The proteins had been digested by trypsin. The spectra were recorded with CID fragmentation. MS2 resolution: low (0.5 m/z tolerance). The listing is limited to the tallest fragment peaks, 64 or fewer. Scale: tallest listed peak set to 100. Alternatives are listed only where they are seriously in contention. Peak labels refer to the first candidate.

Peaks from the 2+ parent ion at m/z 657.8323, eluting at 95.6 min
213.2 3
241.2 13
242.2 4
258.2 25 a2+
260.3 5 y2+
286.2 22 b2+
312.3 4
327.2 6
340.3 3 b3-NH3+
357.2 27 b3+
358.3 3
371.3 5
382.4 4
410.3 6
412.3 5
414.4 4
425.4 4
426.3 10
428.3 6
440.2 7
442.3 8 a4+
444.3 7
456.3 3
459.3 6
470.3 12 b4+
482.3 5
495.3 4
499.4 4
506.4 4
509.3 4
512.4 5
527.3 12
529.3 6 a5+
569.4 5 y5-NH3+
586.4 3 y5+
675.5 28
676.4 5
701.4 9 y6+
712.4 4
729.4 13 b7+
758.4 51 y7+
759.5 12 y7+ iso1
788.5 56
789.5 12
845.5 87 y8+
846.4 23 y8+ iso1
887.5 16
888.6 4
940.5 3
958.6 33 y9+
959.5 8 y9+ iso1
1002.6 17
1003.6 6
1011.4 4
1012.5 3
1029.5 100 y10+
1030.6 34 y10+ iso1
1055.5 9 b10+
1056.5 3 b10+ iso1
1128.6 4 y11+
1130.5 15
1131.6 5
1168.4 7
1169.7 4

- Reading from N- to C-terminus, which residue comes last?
  K, that is, lysine.

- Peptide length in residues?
  It contains 12 residues.

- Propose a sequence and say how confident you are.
  1) WVALSGDPNDIK (confidence 90%)

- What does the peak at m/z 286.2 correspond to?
  Identity of m/z 286.2: b2+ - the first 2 residues (WV), charge 1+.

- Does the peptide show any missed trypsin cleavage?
  None present.

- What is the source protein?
  Urocanate hydratase (hutU, Q6MJM2, Bdellovibrio bacteriovorus), residues 360 to 371.